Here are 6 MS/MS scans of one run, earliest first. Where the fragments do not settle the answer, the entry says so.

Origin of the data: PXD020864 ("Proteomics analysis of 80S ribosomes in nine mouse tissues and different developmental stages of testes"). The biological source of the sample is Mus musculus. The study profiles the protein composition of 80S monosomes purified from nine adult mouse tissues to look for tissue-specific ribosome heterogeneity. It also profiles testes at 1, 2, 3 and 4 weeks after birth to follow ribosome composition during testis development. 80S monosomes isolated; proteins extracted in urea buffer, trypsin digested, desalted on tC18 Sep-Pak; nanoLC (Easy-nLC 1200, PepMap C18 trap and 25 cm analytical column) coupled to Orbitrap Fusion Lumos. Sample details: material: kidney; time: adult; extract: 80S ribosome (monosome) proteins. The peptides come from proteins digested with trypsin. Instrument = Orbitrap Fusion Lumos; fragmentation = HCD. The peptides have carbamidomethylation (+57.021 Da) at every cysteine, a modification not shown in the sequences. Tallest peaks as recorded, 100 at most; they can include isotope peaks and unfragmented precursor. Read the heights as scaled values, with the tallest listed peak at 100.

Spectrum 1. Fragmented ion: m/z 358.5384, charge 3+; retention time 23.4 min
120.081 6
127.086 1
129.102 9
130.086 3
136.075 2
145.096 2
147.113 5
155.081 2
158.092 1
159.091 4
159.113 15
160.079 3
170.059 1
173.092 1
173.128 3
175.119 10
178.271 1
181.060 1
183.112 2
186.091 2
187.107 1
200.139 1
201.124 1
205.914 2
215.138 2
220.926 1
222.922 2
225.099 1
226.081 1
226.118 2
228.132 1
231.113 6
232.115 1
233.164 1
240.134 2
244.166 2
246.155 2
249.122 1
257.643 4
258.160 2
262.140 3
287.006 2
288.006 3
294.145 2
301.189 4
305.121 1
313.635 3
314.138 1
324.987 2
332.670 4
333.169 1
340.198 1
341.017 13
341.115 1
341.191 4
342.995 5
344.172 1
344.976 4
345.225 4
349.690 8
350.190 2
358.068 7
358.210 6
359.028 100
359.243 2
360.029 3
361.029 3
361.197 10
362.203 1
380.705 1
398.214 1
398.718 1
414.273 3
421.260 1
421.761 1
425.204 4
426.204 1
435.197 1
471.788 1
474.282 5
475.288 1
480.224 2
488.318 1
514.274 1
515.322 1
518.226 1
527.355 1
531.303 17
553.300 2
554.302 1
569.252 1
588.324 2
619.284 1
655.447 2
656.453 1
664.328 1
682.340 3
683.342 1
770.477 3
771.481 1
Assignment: MTADKLIGPK [90%]
Identified fragments: y1-H2O 129.102, y1-NH3 130.086, y1 147.113, y2 244.166, y3 301.189, y4 414.273, y8^2 421.260, y9^2 471.788, y5 527.355, y6 655.447, y6+i 656.453, y7 770.477, y7+i 771.481

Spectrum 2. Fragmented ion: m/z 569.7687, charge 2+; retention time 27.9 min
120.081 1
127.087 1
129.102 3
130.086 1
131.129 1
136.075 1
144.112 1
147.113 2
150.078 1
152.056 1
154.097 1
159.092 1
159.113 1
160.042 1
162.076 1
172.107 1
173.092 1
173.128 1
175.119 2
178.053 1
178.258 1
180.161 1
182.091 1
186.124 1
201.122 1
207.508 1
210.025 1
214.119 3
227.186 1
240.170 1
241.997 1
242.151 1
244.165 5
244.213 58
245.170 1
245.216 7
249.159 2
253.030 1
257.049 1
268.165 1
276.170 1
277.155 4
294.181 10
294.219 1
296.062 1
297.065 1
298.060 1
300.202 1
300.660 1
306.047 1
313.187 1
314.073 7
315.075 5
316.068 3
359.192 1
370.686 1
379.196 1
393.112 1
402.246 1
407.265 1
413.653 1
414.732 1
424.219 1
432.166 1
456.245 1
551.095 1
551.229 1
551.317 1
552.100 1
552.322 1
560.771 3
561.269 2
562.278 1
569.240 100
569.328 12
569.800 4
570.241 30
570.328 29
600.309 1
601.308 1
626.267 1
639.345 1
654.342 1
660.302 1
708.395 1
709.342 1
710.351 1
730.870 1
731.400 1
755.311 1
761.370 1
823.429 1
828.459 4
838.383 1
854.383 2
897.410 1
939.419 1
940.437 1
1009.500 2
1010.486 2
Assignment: QATEFCVQR [90%]
Identified fragments: immonium F 120.081, a2 172.107, y1 175.119, b2-H2O 182.091, y3 402.246, p-H2O^2 560.771, p-H2O^2+i 561.269, y5 709.342, y5+i 710.351, y6 838.383, y7 939.419, y8 1010.486

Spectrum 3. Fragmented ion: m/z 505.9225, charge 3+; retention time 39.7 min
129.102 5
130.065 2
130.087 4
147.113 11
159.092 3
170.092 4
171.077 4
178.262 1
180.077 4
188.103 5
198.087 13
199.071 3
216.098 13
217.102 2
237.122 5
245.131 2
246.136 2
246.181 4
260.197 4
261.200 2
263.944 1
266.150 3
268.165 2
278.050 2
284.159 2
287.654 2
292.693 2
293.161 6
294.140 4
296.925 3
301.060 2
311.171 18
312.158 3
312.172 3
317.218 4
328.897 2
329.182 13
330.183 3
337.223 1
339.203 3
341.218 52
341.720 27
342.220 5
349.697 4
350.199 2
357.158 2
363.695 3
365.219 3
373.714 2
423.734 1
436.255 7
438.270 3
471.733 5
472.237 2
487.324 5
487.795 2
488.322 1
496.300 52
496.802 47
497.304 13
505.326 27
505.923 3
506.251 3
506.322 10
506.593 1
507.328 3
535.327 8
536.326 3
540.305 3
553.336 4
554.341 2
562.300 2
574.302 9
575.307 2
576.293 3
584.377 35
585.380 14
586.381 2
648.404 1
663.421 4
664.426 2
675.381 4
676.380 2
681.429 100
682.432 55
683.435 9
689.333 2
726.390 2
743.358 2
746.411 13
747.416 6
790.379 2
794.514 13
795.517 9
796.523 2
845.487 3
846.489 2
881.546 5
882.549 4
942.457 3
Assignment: HRVFWTDPMQAK [90%]
Identified fragments: y1-H2O 129.102, y1-NH3 130.087, y1 147.113, immonium W 159.092, y5^2 287.654, y3-NH3 329.182, y3-NH3+i 330.183, b5^2 363.695, b7^2 471.733, b7^2+i 472.237, p^3 505.923, b4 540.305, y5 574.302, y5+i 575.307, y6 689.333, b5 726.390, y7 790.379, b7 942.457
Probably mixed in: QSLPPGLAVK, charge 2, m/z 505.31; its peaks: b2 216.098, y2 246.181, y3 317.218, y5 487.324, y6 584.377, y7 681.429, y8 794.514, y9 881.546

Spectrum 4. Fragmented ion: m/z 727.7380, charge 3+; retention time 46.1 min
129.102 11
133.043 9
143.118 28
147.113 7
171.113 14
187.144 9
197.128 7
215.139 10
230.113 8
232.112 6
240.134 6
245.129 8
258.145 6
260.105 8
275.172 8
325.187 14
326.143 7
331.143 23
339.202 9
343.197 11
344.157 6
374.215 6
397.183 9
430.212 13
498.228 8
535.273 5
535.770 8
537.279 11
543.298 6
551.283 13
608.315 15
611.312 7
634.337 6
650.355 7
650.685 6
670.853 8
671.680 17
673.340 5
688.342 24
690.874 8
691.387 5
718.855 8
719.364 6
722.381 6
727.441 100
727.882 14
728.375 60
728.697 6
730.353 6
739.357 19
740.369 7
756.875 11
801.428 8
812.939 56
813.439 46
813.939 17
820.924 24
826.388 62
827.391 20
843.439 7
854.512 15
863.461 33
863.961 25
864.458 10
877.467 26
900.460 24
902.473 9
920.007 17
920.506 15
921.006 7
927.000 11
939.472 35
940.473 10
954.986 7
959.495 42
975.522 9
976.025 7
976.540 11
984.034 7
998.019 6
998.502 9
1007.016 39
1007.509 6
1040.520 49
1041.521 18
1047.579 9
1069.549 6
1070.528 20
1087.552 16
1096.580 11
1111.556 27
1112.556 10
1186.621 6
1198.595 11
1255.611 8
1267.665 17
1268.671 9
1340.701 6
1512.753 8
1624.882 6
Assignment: ITQLTPFIGYAGGKTQTEKK [90%]
Identified fragments: y1-H2O 129.102, y1 147.113, a2 187.144, b2-H2O 197.128, b2 215.139, b3-H2O 325.187, b3 343.197, y12^2 634.337, y13^2 690.874, y15^2 812.939, y15^2+i 813.439, y15^2+2i 813.939, y16^2 863.461, y16^2+i 863.961, y16^2+2i 864.458, y17^2 920.007, y17^2+i 920.506, y17^2+2i 921.006, y18-NH3^2 975.522, y18-NH3^2+i 976.025, y9 976.540, y18^2 984.034, y10 1047.579, y12 1267.665, y12+i 1268.671, y15 1624.882
Probably mixed in: AGAGSATLSMAYAGAR, charge 2, m/z 727.86; its peaks: b5 344.157, y4 374.215, y5 537.279, y6 608.315, y7 739.357, y8 826.388, y9 939.472, y10 1040.520, y11 1111.556, y12 1198.595, y13 1255.611

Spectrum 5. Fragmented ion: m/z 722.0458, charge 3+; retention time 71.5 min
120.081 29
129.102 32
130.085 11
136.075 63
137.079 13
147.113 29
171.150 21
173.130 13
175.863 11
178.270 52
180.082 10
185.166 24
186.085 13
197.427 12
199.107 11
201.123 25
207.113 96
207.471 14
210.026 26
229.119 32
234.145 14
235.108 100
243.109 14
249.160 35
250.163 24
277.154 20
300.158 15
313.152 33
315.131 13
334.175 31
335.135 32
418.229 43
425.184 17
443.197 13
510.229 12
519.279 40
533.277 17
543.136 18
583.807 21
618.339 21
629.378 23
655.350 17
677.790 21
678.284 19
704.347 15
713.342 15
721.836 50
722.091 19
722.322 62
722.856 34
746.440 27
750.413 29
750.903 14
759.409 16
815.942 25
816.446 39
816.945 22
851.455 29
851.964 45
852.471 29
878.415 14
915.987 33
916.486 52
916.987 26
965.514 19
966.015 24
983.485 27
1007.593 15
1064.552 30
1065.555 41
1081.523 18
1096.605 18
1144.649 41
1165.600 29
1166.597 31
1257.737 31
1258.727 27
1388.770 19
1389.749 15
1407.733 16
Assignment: AYVEANQMLGDLIKVTPSSK [99%]
Identified fragments: y1-H2O 129.102, y1-NH3 130.085, immonium Y 136.075, immonium Y+i 137.079, y1 147.113, a2 207.113, y2 234.145, b2 235.108, EAN internal 315.131, b3 334.175, y4 418.229, y5 519.279, y6 618.339, y12^2 629.378, y7 746.440, y14-NH3^2 750.413, y15^2 815.942, y15^2+i 816.446, y15^2+2i 816.945, y16^2 851.455, y16^2+i 851.964, y16^2+2i 852.471, y17^2 915.987, y17^2+i 916.486, y17^2+2i 916.987, y18^2 965.514, y18^2+i 966.015, y11 1144.649, y12 1257.737, y13 1388.770

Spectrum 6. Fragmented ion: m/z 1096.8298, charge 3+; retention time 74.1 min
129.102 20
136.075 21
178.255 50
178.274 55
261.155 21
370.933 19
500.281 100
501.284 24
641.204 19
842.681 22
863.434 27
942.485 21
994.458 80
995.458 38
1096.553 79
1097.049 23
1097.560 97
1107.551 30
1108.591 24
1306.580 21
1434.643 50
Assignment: GTKAPLEDYTDDDLSTDSEQIMDFTPAANK [60%]
Identified fragments: y1-H2O 129.102, immonium Y 136.075, y2 261.155, y5 500.281, y5+i 501.284, y8 863.434, y9 994.458, y9+i 995.458, y10 1107.551, b12 1306.580, y13-NH3 1434.643